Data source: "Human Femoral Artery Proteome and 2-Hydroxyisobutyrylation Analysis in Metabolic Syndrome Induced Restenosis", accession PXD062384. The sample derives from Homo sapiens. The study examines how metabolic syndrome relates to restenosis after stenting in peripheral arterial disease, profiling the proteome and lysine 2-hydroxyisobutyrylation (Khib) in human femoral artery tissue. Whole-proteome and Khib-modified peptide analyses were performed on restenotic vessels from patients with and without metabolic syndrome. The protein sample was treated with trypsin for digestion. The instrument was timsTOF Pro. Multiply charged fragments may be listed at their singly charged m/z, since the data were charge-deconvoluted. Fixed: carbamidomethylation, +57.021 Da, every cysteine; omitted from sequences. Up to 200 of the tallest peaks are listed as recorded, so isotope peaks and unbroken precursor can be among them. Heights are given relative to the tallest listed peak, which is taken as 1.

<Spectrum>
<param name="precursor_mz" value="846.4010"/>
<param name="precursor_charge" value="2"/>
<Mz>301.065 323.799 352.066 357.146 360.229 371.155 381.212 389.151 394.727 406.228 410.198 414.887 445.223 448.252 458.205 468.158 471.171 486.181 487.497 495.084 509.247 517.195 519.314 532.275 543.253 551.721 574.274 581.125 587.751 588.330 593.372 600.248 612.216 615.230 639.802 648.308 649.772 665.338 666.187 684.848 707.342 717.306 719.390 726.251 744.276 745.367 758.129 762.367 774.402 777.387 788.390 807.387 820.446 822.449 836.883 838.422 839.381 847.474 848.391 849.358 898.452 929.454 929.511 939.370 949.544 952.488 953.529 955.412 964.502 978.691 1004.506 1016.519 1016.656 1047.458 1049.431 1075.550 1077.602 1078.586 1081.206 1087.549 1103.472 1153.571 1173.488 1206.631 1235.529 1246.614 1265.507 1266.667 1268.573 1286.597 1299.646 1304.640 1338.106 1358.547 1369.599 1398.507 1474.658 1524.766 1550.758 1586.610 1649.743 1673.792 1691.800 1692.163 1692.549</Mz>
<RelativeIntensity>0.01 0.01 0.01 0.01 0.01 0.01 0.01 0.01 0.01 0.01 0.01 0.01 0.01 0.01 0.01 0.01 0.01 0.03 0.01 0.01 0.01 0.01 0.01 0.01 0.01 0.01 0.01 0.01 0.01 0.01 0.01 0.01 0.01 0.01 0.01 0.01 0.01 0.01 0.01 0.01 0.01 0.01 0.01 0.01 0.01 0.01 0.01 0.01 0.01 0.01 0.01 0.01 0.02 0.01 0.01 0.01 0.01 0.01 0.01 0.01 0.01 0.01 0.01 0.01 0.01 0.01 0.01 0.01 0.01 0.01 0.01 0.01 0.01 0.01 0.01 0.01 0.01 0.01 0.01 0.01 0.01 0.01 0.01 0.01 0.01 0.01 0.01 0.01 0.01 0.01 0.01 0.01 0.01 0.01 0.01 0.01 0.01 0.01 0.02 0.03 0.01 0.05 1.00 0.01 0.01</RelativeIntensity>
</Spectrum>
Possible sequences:
1. (+26.02)-DSQEEEKTEALTSAK (40%)
Peak assignments: 357.146 [b3], 406.228 [y4], 486.181 [b4], 519.314 [y5], 551.721 [b9++], 615.230 [b5], 719.390 [y7], 726.251 [b6-H2O], 744.276 [b6], 820.446 [y8], 955.412 [b8-H2O], 1173.488 [b10], 1206.631 [y11], 1268.573 [b11-H2O], 1369.599 [b12-H2O], 1474.658 [b13], 1550.758 [y14], 1691.800 [precursor]